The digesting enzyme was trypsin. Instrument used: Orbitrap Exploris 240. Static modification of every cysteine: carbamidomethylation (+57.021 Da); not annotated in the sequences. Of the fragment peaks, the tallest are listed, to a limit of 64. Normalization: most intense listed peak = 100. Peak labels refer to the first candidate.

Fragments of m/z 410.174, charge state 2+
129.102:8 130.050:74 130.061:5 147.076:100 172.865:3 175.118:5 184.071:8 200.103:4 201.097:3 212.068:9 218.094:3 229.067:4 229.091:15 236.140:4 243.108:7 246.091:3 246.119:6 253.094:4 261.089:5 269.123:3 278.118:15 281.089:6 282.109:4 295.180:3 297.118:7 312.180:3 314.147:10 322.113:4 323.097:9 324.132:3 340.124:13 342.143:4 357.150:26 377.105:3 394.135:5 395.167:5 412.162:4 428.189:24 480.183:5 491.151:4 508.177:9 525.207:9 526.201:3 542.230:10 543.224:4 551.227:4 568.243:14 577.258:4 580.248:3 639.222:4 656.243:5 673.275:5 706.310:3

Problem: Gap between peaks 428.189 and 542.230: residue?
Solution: Spacing 114.041 -> asparagine (N), residue mass 114.043.

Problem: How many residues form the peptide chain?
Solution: Its length is 7 residues.

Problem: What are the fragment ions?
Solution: 147.076 -> y1, 278.118 -> y2, 229.091 -> b2, 357.150 -> b3, 428.189 -> b4, 542.230 -> b5, 673.275 -> b6, 130.050 -> y1-NH3, 261.089 -> y2-NH3, 212.068 -> b2-NH3, 340.124 -> b3-NH3, 525.207 -> b5-NH3, 656.243 -> b6-NH3, 201.097 -> a2, 200.103 -> internal QA, 218.094 -> internal NM-CO, 243.108 -> internal NQ, 246.091 -> internal NM, 314.147 -> internal NQA

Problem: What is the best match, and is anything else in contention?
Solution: NNQANMQ (0.95)

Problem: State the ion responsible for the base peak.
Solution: Ion y1 is the peak at m/z 147.076: the last residue (Q), charge 1+.

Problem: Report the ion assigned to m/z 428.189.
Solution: Peak m/z 428.189 -> b4: the first 4 residues (NNQA), charge 1+.

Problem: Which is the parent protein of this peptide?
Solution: Propionyl CoA carboxylase beta subunit (lpg1827, Q5ZUH1, Legionella pneumophila), residues 17 to 23.

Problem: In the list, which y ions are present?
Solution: y1 and y2.